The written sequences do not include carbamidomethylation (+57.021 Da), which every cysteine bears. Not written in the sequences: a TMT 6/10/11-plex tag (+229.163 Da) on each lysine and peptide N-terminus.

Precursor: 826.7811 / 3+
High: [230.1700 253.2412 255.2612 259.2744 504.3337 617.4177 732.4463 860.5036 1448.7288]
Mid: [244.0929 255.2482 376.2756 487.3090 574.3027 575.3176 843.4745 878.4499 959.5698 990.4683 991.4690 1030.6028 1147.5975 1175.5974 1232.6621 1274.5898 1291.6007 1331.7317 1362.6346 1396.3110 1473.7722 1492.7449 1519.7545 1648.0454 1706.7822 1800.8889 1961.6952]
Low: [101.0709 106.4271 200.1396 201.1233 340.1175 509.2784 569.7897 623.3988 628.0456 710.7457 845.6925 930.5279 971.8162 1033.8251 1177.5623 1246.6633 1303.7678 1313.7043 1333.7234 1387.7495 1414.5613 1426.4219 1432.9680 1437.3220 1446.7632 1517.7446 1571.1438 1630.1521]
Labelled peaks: 230.17 -> cleaved tag | 732.45 -> y4+ | 1448.73 -> b9+ | 860.50 -> y5+ | 504.33 -> y2+ | 617.42 -> y3+ | 376.28 -> y1+ | 1147.60 -> b6+ | 1030.60 -> y7+ | 843.47 -> y5-NH3+ | 1232.66 -> y9+ | 1519.75 -> b10+ | 959.57 -> y6+ | 1331.73 -> y10+ | 574.30 -> b6++ | 487.31 -> y2-NH3+ | 1446.76 -> y11+ | 1246.66 -> b7+ | 101.07 -> Imm-Q
Top candidate: SNKEDDVSDAVQDIQK, confident
Mass error: -0.1 ppm
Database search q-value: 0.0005
Protein: Uncharacterized protein (MGAL_10B004155, A0A8B6H9Y8)
Location: 115-130
Neutral mass: 2477.321 Da

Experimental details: The sample derives from Mytilus galloprovincialis. Sample details: run type: fraction series; material: gills; mixed conditions: control, solvent control (acetone) and TDCPP 10 µg/L at 7 and 28 days; extract: high pH reversed-phase peptide fraction; fraction: fraction 3. Digestion of the proteins employed trypsin. Spectrometer: LTQ Orbitrap Elite.